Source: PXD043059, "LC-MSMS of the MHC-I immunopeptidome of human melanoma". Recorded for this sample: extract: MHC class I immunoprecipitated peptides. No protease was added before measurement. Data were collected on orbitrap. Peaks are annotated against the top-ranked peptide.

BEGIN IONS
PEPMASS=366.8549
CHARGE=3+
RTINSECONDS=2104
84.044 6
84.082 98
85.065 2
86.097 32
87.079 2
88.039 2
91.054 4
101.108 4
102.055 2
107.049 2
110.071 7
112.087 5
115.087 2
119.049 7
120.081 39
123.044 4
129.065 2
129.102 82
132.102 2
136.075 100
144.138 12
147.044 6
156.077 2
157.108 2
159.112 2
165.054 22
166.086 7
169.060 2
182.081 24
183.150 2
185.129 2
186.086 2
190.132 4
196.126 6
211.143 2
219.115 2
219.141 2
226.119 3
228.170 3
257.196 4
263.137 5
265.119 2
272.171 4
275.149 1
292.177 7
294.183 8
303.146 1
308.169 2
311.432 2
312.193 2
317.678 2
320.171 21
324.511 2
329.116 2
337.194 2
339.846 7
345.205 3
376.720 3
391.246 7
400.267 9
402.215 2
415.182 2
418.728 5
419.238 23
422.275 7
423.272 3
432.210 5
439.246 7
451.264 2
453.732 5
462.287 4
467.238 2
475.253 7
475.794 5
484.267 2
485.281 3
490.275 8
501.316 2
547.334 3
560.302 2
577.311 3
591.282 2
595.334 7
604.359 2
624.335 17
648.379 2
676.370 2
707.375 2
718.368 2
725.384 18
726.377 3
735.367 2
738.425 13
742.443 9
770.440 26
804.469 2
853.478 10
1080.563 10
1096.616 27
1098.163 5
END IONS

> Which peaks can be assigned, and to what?
84.082 = imm(K-NH3), 86.097 = imm(L/I), 88.039 = imm(D), 101.108 = a1, 136.075 = imm(Y), 182.081 = y1, 265.119 = y2-CH4SO, 320.171 = b6-H2O²⁺, 329.116 = y2, 376.720 = b7-H2O²⁺, 415.182 = b4-NH3, 432.210 = b4, 475.253 = y4-CH4SO, 560.302 = b5, 742.443 = a7, 770.440 = b7, 853.478 = b8-CH4SO

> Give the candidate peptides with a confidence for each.
#1 KTSDKPLM(+15.99)Y, 0.98